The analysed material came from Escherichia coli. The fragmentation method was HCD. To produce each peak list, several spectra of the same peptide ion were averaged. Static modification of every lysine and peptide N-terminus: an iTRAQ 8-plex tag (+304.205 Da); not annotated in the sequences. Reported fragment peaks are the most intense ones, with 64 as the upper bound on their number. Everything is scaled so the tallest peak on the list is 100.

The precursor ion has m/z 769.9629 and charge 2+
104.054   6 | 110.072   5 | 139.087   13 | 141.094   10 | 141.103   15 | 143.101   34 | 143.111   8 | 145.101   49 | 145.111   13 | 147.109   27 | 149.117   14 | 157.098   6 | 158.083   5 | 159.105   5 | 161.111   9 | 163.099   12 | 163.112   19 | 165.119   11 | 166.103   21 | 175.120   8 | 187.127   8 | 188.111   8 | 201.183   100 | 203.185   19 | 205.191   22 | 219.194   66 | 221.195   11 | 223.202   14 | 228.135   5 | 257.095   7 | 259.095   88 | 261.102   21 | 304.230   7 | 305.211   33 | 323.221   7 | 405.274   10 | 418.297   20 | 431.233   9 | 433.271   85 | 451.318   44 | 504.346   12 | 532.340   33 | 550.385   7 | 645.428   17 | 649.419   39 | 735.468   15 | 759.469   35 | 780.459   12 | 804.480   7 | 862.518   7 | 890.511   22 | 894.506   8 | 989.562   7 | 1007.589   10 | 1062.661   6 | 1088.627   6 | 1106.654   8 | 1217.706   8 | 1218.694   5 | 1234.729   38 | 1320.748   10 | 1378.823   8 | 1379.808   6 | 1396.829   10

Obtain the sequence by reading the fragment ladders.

The 2+ precursor ion, m/z 769.9629, has neutral mass 1537.911 Da.

y ladder (C-terminus first), start = water + proton (19.018):
y1 451.318: +432.300 = K(+304.21)
y3 649.419: +198.101 = a gap that fits P + T (order open)
y4 780.459: +131.040 = M
y5 894.506: +114.047 = N
y6 1007.589: +113.083 = L/I
y7 1106.654: +99.065 = V
What remains between the final y ion and the whole peptide (MH+)? 432.26 = Q with the terminal +304.21

We read the b series from the N-terminus, starting from a proton (1.007):
b1 433.271: +432.264 = Q with the terminal +304.21
b2 532.340: +99.069 = V
b3 645.428: +113.088 = L/I
b4 759.469: +114.041 = N
b5 890.511: +131.042 = M
From: last b ion; to: whole peptide (MH+ - H2O); difference: 630.40 = a stretch of undetermined residues

Sequence with mass gaps: QVLNM[gap 198.101]K. L stands for leucine or isoleucine, which have the same mass.

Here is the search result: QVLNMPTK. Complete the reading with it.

198.101 Da is PT, whose residues add up to 198.100.
The peptide's calculated mass is 1537.911 Da.

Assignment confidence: 0.99
Interpreted peaks: [(433.271, "b1"), (451.318, "y1"), (649.419, "y3"), (759.469, "b4"), (532.340, "b2"), (305.211, "whole tag"), (890.511, "b5"), (645.428, "b3"), (504.346, "a2"), (780.459, "y4"), (405.274, "a1"), (1007.589, "y6"), (894.506, "y5"), (1106.654, "y7"), (862.518, "a5"), (989.562, "y6-H2O"), (104.054, "imm(M)")]